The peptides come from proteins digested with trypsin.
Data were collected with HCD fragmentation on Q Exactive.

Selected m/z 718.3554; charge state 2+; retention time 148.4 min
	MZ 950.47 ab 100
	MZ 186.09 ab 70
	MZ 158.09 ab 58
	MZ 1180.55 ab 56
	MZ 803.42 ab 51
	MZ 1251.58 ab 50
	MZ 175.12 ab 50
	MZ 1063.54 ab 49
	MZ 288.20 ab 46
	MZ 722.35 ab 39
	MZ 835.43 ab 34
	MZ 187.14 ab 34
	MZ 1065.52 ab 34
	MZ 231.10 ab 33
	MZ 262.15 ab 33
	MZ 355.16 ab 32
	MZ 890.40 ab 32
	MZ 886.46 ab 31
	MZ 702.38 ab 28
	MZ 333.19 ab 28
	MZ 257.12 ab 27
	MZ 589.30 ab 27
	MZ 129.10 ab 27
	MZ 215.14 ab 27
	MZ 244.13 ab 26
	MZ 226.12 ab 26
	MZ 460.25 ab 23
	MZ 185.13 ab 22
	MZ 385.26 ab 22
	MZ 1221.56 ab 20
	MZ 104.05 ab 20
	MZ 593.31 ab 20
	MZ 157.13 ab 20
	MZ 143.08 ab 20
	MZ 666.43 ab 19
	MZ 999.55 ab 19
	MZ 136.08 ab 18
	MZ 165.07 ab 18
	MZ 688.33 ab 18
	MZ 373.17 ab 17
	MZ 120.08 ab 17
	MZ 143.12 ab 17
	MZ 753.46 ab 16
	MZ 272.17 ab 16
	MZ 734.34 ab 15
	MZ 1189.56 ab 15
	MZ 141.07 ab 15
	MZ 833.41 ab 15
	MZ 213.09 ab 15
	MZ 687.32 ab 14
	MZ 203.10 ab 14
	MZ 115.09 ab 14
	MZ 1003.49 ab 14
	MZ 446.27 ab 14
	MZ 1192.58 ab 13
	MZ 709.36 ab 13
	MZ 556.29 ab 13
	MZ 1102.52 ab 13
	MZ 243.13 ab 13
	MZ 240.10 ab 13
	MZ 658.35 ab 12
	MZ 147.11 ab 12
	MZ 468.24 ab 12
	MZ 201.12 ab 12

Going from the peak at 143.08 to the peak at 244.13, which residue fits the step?
For a gap of 101.05, the match is threonine (T), with residue mass 101.05.

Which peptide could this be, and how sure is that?
AATELDLEM(ox)IASR (99%)

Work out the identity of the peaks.
175.12,y1
262.15,y2
333.19,y3
446.27,y4
593.31,y5
722.35,y6
835.43,y7
950.47,y8
1063.54,y9
1192.58,y10
143.08,b2
244.13,b3
373.17,b4
158.09,y1-17
658.35,y6-64
886.46,y8-64
999.55,y9-64
226.12,b3-18
355.16,b4-18
468.24,b5-18
115.09,a2
709.36,p-18(2+)
104.05,imm M
Probable second peptide in the scan: NAADDFTLEGDLR, charge 2, m/z 718.83; its peaks: b2 186.09, b3 257.12, y2 288.20, y4 460.25, y5 589.30, y6 702.38, y7 803.42, y9 1065.52, y10 1180.55, y11 1251.58